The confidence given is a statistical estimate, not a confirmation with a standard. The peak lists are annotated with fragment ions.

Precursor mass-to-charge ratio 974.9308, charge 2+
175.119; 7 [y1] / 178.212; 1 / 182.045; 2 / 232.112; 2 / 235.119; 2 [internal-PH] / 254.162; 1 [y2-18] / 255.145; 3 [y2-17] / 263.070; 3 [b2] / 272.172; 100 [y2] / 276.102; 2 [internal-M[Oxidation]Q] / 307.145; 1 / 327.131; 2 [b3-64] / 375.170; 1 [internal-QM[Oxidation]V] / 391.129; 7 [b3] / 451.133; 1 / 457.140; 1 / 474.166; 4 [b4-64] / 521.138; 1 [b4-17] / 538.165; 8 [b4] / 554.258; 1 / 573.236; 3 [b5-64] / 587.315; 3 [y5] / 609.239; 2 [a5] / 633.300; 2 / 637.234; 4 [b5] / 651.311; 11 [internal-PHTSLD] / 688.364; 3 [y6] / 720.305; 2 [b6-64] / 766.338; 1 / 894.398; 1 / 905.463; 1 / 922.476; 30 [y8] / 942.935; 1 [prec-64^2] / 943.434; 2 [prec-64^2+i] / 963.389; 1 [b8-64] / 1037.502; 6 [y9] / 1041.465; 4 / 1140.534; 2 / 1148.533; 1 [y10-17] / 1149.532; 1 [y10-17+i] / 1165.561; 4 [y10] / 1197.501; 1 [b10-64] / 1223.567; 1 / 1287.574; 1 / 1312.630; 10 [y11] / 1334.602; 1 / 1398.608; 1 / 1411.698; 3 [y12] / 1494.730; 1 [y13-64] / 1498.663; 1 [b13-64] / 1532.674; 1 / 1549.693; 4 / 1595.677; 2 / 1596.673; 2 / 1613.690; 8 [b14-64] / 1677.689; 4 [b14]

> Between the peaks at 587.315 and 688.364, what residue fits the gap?
They sit 101.049 apart, and that matches threonine (T) (residue mass 101.048).

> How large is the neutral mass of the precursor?
It comes to 1947.847 Da, via (m/z − 1.00728) × 2.

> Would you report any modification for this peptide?
Yes: oxidation on M2 and oxidation on M4.

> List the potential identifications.
DM[Oxidation]QM[Oxidation]VFQDPHTSLDPR
Assignment confidence: 99%
Close rivals: none in contention

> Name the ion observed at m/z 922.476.
At m/z 922.476: y8, corresponding to the last 8 residues (PHTSLDPR), charge 1+.

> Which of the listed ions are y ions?
y1, y2, y5, y6, y8, y9, y10, y11 and y12.

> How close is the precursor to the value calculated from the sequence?
Calculated m/z: 974.9300; error: +0.8 ppm.

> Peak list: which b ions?
b2, b3, b4, b5 and b14.